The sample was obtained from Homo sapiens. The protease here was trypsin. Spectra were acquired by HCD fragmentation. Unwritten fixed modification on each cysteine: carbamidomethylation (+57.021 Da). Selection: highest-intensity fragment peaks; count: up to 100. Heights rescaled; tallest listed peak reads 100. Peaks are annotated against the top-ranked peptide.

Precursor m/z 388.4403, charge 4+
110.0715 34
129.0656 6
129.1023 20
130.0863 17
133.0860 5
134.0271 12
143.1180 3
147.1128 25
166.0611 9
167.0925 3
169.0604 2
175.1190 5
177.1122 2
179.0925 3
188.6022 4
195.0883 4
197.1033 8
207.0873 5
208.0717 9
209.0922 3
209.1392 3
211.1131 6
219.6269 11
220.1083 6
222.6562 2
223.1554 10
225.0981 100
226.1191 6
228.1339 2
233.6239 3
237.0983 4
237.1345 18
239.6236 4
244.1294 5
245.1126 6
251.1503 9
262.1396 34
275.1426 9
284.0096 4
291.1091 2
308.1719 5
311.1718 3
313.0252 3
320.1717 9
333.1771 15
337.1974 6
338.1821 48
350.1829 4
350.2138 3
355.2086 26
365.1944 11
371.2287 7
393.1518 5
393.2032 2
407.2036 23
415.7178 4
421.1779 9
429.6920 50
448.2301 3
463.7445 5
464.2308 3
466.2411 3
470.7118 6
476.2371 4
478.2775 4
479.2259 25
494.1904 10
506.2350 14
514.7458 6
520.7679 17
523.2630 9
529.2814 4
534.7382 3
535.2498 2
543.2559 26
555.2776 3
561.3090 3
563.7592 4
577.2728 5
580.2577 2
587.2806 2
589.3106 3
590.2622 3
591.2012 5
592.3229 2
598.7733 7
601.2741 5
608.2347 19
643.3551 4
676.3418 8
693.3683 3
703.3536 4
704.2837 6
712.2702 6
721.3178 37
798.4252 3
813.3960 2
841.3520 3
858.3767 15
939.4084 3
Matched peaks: y1+ +K at 147.1128, y2+ +D at 262.1396, y3+ +A at 333.1771, y3++ at 167.0925, y5+ +N[Deamidated]C at 608.2347, y6+ +I at 721.3178, y7+ +H at 858.3767, y7++ at 429.6920, y8++ +V at 479.2259, y9++ +A at 514.7458, y10++ +G at 543.2559, b2+ +SH at 225.0981, b3+ +I at 338.1821, b4+ +Q at 466.2411, b4++ at 233.6239, b5+ +G at 523.2630, b7+ +AV at 693.3683, b8++ +H at 415.7178, y1-H2O+ at 129.1023, y1-NH3+ at 130.0863, y2-H2O+ at 244.1294, y2-NH3+ at 245.1126, y7-NH3+ at 841.3520, y7-NH3++ at 421.1779, y8-NH3++ at 470.7118, y10-NH3++ at 534.7382, y11-NH3++ at 598.7733, b2-H2O+ at 207.0873, b3-H2O+ at 320.1717, b4-H2O+ at 448.2301, b5-NH3+ at 506.2350, b6-NH3+ at 577.2728, b7-NH3+ at 676.3418, b8-NH3+ at 813.3960, b8-NH3++ at 407.2036, b9-NH3++ at 463.7445, b10-H2O++ at 520.7679, b11-NH3++ at 601.2741, a2+ at 197.1033, GA internal at 129.0656, VH-CO internal at 209.1392, HI-CO internal at 223.1554, GAV internal at 228.1339, VH internal at 237.1345, HI internal at 251.1503, AVH internal at 308.1719, GAVH internal at 365.1944, imm H at 110.0715
Best match: SHIQGAVHIN[Deamidated]CADK (prob. 0.99)
Modified residues: deamidation on N10
Calculated mass: 1549.7307 Da
Intensity explained: 73%
Bonds covered: 11 of 13
From protein: Dual specificity protein phosphatase 10 (DUSP10, Q9Y6W6)
Taxon: Homo sapiens
Order taken from the database: S1-H2, N10-C11